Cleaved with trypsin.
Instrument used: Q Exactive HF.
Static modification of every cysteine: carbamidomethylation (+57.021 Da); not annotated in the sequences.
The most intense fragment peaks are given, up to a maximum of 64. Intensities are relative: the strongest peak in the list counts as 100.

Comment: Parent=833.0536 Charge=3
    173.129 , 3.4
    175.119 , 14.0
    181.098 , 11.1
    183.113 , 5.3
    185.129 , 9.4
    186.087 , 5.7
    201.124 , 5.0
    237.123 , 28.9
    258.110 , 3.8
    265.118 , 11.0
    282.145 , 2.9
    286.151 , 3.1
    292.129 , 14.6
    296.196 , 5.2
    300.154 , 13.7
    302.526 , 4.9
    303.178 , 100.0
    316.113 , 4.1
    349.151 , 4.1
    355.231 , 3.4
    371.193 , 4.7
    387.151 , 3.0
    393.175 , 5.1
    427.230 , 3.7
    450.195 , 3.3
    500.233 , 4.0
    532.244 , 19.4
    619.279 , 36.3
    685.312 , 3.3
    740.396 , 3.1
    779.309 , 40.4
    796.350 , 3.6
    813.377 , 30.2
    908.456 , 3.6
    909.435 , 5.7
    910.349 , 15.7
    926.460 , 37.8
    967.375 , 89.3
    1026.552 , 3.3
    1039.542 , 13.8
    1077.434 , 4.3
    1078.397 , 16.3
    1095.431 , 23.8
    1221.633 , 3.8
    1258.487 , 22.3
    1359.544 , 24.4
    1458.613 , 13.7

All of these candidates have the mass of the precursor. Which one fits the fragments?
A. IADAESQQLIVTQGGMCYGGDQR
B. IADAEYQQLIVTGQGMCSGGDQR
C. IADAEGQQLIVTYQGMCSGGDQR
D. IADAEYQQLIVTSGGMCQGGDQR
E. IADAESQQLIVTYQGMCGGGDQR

C, that is, IADAEGQQLIVTYQGMCSGGDQR. Match counts for b and y ions: 7 for A, 12 for B, 19 for C, 7 for D and 7 for E.

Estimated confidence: very high
Peak assignments:
173.13 VT-CO internal
175.12 y1
183.11 VT-H2O internal
185.13 b2
186.09 GQ internal
201.12 VT internal
237.12 TY-CO internal
258.11 ADA internal
265.12 TY internal
282.15 b3-H2O
286.15 y2-NH3
292.13 YQ internal
300.15 b3
303.18 y2
316.11 DAE internal
349.15 YQG internal
355.23 QLI internal
371.19 b4
387.15 ADAE internal
393.18 TYQ internal
427.23 GQQL internal
500.23 b5
532.24 y5
619.28 y6
685.31 b7
779.31 y7
796.35 b8-NH3
813.38 b8
908.46 b9-H2O
909.44 b9-NH3
910.35 y8
926.46 b9
967.38 y9
1039.54 b10
1078.40 y10-NH3
1095.43 y10
1221.63 b12-H2O
1258.49 y11
1359.54 y12
1458.61 y13